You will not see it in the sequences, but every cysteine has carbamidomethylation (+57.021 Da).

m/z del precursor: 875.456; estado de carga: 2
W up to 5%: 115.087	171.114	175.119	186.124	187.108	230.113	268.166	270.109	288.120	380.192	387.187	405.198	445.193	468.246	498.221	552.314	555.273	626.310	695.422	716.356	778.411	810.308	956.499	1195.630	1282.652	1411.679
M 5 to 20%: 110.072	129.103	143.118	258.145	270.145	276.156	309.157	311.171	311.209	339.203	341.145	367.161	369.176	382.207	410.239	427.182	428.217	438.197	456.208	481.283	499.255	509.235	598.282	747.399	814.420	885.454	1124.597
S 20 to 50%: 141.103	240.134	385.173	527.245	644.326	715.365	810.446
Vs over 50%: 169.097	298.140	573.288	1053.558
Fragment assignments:
  276.156 y2
  405.198 y3
  573.288 y5
  644.326 y6
  715.365 y7
  814.420 y8
  956.499 y10
  1053.558 y11
  1124.597 y12
  1195.630 y13
  1282.652 y14
  171.114 b2
  268.166 b3
  339.203 b4
  468.246 b5
  555.273 b6
  626.310 b7
  129.103 y1-H2O
  258.145 y2-H2O
  387.187 y3-H2O
  143.118 a2
  311.209 a4
  230.113 int. SAA
  240.134 int. AAP
  270.109 int. AES-H2O
  288.120 int. AES
  298.140 int. PAE
  311.171 int. AAPA
  369.176 int. APAE
  385.173 int. PAES
  410.239 int. PAAVA
  427.182 int. PAEE
  456.208 int. PAESA
  527.245 int. PAESAA
Peptide call: AVPAESAAPAAVAAPAEEK [almost certain]
Modified residues: none | Molecular formula: C76H124N20O27 | Monoisotopic mass: 1748.8945 Da | Intensity explained: 63% | Protein: Uncharacterized protein (NCU04843, V5IKW1) | Taxon: Neurospora crassa | Order taken from the database: A1-V2, P15-A16, E18-K19

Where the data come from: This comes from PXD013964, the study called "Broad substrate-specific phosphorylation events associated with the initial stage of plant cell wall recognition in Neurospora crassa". The analysed material came from Neurospora crassa. Sample conditions: strain: FGSC 2489; genotype: wild type; medium: Vogel's salts, pre-grown on 2% sucrose; treatment: D-galacturonic acid + L-rhamnose; dose: 1 mM each; time: 2 minute. Protease: trypsin. Spectrometer: Q Exactive.